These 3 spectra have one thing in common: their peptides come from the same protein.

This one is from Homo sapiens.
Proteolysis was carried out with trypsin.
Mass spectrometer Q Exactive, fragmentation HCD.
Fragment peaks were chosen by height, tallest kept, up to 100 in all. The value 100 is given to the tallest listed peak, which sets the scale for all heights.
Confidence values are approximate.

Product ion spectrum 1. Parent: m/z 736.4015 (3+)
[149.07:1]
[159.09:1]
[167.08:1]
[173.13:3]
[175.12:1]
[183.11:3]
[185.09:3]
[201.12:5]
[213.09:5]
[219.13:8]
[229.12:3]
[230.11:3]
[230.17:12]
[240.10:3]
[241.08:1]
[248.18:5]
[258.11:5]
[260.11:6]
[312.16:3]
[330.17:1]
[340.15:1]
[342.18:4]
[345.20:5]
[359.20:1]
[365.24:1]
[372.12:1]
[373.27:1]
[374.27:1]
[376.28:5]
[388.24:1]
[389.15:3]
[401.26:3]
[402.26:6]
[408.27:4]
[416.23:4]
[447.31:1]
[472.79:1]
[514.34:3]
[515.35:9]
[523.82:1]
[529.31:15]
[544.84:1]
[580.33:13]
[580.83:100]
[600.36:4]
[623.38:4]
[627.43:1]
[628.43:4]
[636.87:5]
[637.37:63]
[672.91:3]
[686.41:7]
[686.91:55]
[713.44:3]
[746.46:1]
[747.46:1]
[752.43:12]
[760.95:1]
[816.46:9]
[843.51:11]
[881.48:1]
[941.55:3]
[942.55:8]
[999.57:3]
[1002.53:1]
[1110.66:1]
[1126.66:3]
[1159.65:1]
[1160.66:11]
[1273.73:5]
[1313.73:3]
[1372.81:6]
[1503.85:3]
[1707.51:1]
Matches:
1. [TMT6plex]-K[TMT6plex]VEETDIVMQEVETV	99%
Peak assignments:
  219.13 y(2)
  408.27 b(3)^2
  472.79 b(4)^2
  1160.66 b(6)
  580.83 b(6)^2
  1273.73 b(7)
  637.37 b(7)^2
  1372.81 b(8)
  686.91 b(8)^2
  1503.85 b(9)
  752.43 b(9)^2
  816.46 b(10)^2
  201.12 y(2)-H2O
  330.17 y(3)-H2O
  229.12 internal-VE
  230.11 internal-QE-CO
  240.10 internal-QE-H2O
  258.11 internal-QE
  260.11 internal-MQ
  389.15 internal-MQE
  230.17 whole tag

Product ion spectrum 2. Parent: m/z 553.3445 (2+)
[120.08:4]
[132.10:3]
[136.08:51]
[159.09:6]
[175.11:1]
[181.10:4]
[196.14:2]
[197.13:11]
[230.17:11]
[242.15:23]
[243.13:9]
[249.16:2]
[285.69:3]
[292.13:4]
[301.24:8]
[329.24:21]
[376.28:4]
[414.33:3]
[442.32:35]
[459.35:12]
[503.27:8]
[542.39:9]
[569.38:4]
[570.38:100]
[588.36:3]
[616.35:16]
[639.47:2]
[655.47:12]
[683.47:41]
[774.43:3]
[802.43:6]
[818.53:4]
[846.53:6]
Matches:
1. [TMT6plex]-VLQLYQI	99%
Peak assignments:
  132.10 y(1)
  329.24 b(1)
  442.32 b(2)
  570.38 b(3)
  683.47 b(4)
  846.53 b(5)
  242.15 y(2)-H2O
  243.13 y(2)-NH3
  301.24 a(1)
  414.33 a(2)
  542.39 a(3)
  655.47 a(4)
  818.53 a(5)
  292.13 internal-YQ
  136.08 imm Y
  230.17 whole tag

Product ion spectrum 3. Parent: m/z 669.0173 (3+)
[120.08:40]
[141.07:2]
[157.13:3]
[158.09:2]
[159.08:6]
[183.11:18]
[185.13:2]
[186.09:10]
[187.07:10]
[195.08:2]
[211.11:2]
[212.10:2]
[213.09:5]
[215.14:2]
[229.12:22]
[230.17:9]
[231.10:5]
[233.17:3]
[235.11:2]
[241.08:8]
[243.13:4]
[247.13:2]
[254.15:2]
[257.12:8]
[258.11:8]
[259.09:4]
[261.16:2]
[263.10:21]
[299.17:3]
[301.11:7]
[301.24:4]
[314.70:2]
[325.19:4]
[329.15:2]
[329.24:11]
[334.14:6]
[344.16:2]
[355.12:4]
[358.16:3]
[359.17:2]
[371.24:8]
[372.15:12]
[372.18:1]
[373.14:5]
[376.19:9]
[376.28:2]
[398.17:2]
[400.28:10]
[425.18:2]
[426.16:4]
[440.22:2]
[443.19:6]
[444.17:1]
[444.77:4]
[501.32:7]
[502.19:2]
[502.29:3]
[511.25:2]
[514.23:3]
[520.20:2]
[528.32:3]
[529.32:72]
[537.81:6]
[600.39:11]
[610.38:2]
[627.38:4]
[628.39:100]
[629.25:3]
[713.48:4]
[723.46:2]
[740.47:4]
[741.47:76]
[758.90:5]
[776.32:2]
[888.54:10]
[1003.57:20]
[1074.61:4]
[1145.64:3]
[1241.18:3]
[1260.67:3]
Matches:
1. [TMT6plex]-VAEVLFDAADANAIEEV	99%
Peak assignments:
  247.13 y(2)
  329.24 b(1)
  400.28 b(2)
  529.32 b(3)
  628.39 b(4)
  741.47 b(5)
  888.54 b(6)
  1003.57 b(7)
  1074.61 b(8)
  1145.64 b(9)
  1260.67 b(10)
  229.12 y(2)-H2O
  358.16 y(3)-H2O
  610.38 b(4)-H2O
  723.46 b(5)-H2O
  301.24 a(1)
  501.32 a(3)
  600.39 a(4)
  713.48 a(5)
  157.13 internal-AI-CO
  158.09 internal-AN-CO
  159.08 internal-DA-CO
  185.13 internal-AI
  186.09 internal-AN
  187.07 internal-DA
  215.14 internal-IE-CO
  231.10 internal-EE-CO
  233.17 internal-LF-CO
  235.11 internal-FD-CO
  241.08 internal-EE-H2O
  243.13 internal-IE
  257.12 internal-ANA
  258.11 internal-DAA
  259.09 internal-EE
  261.16 internal-LF
  263.10 internal-FD
  299.17 internal-NAI
  301.11 internal-DAN
  329.15 internal-AADA
  334.14 internal-FDA
  372.15 internal-ADAN
  372.18 internal-IEE
  373.14 internal-DAAD
  376.19 internal-LFD
  120.08 imm F
  230.17 whole tag

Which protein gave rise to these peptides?
Cytoplasmic dynein 1 heavy chain 1 (DYNC1H1, Q14204).